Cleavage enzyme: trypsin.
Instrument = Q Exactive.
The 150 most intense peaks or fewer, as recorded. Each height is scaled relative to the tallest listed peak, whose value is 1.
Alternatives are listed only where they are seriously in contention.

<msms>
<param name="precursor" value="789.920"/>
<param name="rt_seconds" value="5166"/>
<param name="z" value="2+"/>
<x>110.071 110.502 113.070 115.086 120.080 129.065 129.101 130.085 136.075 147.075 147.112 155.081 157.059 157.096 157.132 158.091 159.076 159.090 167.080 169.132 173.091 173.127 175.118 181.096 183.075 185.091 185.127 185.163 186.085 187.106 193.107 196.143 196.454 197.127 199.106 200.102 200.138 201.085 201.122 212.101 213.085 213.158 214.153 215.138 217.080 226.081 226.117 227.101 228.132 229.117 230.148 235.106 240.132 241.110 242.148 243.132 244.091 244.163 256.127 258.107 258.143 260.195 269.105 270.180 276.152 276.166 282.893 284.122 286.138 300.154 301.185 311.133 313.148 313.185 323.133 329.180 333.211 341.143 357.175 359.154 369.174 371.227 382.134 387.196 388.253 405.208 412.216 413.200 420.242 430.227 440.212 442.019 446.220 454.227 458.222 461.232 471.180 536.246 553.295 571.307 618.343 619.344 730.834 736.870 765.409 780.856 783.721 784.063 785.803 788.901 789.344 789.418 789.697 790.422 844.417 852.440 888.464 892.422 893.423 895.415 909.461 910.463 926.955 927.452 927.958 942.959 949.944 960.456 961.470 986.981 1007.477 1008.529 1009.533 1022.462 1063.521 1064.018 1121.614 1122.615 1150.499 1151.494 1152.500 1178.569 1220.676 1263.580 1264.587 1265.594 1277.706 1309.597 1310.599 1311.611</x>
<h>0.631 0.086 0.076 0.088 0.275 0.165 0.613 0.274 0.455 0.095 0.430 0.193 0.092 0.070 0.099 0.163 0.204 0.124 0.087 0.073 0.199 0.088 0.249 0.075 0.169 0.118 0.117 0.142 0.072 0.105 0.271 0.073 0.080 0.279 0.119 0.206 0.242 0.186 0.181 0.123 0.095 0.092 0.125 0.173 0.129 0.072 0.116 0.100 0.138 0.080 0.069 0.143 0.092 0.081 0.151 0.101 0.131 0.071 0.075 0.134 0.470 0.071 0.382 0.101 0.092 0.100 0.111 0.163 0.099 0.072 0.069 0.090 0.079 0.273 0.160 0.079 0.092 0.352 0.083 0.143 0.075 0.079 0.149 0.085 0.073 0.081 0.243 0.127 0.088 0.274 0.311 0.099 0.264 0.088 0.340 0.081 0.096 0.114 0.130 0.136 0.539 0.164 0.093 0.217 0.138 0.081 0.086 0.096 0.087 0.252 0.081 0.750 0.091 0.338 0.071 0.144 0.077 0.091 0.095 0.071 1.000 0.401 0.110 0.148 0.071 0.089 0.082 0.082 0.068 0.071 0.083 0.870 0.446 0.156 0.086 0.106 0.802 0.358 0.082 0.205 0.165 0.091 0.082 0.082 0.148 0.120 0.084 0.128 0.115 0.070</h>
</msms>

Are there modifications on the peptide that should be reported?
Modifications to report: none.

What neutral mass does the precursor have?
Multiplying (m/z − 1.00728) by 2 gives a neutral mass of 1577.825 Da.

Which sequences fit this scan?
EATGVIVGSFPTSSVK - very strong, 99%

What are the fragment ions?
y1 147.112
y3 333.211
y4 420.242
y6 618.343
y7 765.409
y8 852.440
y9 909.461
y10 1008.529
y11 1121.614
y12 1220.676
y13 1277.706
b2 201.085
b4 359.154
b5 458.222
b6 571.307
y1-H2O 129.101
y1-NH3 130.085
b2-H2O 183.075
b3-H2O 284.122
b4-H2O 341.143
b5-H2O 440.212
b6-H2O 553.295
a2 173.091
a5 430.227
int(TGV-H2O) 240.132
int(TGV) 258.143
int(GVI) 270.180
int(PTS) 286.138
int(ATGV) 329.180
int(TGVI) 371.227
imm F 120.080
y6 13C 619.344
y9 13C 910.463
y10 13C 1009.533
y11 13C 1122.615

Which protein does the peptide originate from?
Protein RRP5 homolog (PDCD11, A0A671UAU2), residues 1047 to 1062.

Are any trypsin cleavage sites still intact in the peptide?
Count: 0.

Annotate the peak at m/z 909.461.
At m/z 909.461 the ion is y9, which denotes the last 9 residues (GSFPTSSVK), charge 1+.